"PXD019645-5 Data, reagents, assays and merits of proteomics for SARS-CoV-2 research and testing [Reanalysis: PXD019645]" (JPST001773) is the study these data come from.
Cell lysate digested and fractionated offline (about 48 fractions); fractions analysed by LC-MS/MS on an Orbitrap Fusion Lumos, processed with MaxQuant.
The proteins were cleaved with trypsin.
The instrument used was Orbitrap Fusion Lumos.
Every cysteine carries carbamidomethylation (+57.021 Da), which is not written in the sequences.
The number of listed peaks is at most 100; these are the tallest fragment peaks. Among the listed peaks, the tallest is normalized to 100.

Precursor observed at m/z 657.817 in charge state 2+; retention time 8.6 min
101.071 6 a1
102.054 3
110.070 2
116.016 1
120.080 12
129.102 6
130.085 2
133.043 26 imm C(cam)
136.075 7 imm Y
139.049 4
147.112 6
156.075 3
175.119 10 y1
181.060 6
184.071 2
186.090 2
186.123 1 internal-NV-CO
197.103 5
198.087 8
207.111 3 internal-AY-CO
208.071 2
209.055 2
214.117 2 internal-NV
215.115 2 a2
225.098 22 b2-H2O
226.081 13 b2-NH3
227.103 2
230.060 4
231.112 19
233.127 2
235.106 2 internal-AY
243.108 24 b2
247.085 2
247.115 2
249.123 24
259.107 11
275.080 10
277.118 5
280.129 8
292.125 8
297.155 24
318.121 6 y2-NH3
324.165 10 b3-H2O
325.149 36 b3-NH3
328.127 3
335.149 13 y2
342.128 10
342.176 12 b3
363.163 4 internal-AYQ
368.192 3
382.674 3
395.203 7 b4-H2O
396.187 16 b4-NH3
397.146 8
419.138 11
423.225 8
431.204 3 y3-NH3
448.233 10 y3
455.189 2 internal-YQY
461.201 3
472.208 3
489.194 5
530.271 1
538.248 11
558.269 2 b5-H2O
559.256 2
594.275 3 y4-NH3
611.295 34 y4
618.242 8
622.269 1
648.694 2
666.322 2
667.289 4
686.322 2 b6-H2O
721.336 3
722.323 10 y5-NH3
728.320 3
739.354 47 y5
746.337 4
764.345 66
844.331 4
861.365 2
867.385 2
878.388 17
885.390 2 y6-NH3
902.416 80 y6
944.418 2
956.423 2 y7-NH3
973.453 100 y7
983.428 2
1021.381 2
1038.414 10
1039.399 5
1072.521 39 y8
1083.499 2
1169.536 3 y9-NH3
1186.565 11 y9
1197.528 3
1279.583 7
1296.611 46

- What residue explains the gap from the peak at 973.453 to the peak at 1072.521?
  That is a gap of 99.068, so it matches valine (V) (residue mass 99.068).

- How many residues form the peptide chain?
  Residues: 10.

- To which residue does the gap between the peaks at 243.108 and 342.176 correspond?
  The match is valine (V): gap 99.068, residue mass 99.068.

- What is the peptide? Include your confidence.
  {"QNVAYQYLCR": 0.99}